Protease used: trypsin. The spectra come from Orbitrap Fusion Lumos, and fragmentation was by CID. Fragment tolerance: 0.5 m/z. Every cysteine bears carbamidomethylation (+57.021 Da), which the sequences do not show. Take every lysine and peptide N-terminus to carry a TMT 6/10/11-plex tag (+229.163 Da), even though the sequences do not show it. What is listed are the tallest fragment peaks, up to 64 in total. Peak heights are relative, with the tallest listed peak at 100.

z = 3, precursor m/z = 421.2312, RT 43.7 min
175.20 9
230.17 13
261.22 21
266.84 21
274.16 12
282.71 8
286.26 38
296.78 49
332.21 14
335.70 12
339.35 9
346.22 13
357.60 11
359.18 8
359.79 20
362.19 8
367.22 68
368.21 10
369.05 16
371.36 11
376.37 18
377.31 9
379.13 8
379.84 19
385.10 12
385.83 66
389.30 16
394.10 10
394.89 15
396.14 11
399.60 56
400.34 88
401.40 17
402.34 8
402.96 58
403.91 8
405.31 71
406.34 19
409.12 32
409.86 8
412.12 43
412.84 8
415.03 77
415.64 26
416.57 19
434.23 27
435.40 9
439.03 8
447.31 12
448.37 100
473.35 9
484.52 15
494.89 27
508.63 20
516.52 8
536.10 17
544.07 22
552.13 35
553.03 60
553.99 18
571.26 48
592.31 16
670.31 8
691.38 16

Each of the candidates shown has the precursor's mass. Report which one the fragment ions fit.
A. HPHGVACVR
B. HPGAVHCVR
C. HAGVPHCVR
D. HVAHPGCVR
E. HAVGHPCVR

Option B. In terms of matched b and y ions, the counts are 10 for A, 19 for B, 13 for C, 9 for D and 9 for E.

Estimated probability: 99%
Marked peaks: {"175.20": "y1", "274.16": "y2", "286.26": "y4^2+", "296.78": "b4^2+", "335.70": "y5^2+", "346.22": "b5^2+", "367.22": "b1", "368.21": "b1 M+1", "371.36": "y6^2+", "399.60": "y7^2+", "415.03": "b6^2+", "434.23": "y3", "435.40": "y3 M+1", "448.37": "y8^2+", "494.89": "b7^2+", "571.26": "y4", "592.31": "b4", "670.31": "y5", "691.38": "b5"}